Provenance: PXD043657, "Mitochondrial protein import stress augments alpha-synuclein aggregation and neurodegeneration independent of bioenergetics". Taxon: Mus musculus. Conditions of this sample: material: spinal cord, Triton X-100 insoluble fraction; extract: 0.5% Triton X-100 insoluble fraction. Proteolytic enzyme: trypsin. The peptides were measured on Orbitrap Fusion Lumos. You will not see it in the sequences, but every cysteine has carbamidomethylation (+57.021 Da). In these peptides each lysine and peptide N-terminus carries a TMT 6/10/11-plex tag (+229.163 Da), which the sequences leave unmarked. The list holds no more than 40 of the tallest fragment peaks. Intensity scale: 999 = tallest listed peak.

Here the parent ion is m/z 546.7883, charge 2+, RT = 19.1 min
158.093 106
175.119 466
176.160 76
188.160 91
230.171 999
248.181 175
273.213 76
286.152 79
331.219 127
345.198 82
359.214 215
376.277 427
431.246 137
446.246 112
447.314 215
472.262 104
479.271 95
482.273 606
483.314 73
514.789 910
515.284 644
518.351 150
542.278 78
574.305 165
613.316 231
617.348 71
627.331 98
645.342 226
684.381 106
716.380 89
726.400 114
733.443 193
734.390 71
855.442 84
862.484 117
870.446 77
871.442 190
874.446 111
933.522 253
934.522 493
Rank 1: DNM[Oxidation]ALQR
Match probability: 0.55
Alternatives: ASAGECLR (confidence 0.05)
Neutral mass: 1091.562 Da
What each peak is for the leading candidate: 158.093 = y1-NH3; 175.119 = y1; 230.171 = whole tag; 286.152 = y2-NH3; 345.198 = b1; 431.246 = a2; 514.789 = parent-CH4SO^2; 542.278 = b3-CH4SO; 613.316 = b4-CH4SO; 684.381 = y6-CH4SO; 726.400 = b5-CH4SO